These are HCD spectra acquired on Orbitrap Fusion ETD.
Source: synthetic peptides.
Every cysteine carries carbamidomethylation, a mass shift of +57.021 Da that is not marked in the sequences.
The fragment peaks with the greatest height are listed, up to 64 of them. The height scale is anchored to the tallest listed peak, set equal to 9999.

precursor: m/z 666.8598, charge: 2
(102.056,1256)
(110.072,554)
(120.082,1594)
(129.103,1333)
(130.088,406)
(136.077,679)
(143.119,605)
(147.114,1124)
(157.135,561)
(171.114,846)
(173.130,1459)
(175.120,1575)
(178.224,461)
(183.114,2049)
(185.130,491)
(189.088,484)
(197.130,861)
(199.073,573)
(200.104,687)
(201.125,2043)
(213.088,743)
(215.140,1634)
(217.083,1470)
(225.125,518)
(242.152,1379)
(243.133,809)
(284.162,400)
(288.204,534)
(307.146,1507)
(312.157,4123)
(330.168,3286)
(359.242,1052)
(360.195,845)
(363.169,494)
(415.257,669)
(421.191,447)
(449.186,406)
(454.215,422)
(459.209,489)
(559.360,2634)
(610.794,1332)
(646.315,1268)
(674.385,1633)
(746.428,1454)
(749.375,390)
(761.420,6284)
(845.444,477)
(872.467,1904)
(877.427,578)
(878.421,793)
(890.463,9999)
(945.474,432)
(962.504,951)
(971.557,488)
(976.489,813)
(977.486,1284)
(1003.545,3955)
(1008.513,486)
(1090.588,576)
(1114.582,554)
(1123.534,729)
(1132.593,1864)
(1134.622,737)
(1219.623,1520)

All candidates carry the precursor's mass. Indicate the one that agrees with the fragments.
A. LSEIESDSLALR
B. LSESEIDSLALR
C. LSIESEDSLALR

A, LSEIESDSLALR.

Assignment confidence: very high
Matched peaks: 890.463 [y8+] | 761.420 [y7+] | 312.157 [b3-H2O+] | 1003.545 [y9+] | 330.168 [b3+] | 559.360 [y5+] | 183.114 [b2-H2O+] | 201.125 [b2+] | 1132.593 [y10+] | 215.140 [internal-EI-CO] | 674.385 [y6+] | 175.120 [y1+] | 1219.623 [y11+] | 217.083 [internal-SE] | 173.130 [a2+] | 102.056 [E immonium] | 359.242 [y3+] | 243.133 [internal-EI] | 199.073 [internal-SE-H2O] | 157.135 [internal-LA-CO] | 1114.582 [y10-H2O+] | 288.204 [y2+] | 225.125 [internal-EI-H2O] | 185.130 [internal-LA] | 459.209 [internal-SEIE] | 189.088 [internal-SE-CO]